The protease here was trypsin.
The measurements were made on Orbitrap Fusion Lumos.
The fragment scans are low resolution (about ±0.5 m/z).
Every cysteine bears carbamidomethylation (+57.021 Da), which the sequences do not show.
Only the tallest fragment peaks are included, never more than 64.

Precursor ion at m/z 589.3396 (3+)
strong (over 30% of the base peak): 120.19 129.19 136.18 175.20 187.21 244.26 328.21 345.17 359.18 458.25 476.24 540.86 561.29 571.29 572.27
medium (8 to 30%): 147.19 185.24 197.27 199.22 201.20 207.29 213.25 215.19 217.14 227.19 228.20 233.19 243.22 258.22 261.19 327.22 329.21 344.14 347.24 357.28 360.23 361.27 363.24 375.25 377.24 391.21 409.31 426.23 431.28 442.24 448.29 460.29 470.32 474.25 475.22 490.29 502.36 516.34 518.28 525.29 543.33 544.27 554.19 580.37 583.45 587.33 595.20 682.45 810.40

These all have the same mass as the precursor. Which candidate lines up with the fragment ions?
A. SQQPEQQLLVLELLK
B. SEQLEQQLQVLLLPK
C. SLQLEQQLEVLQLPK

Choice B, SEQLEQQLQVLLLPK. The counts of b and y ions that match are 5 for A, 11 for B and 9 for C.

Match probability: 99%
Labelled peaks:
y1-H2O 129.19
y1 147.19
b2 217.14
y2-NH3 227.19
y2 244.26
b3 345.17
y3 357.28
b4 458.25
y4 470.32
y5 583.45
b5 587.33
y6 682.45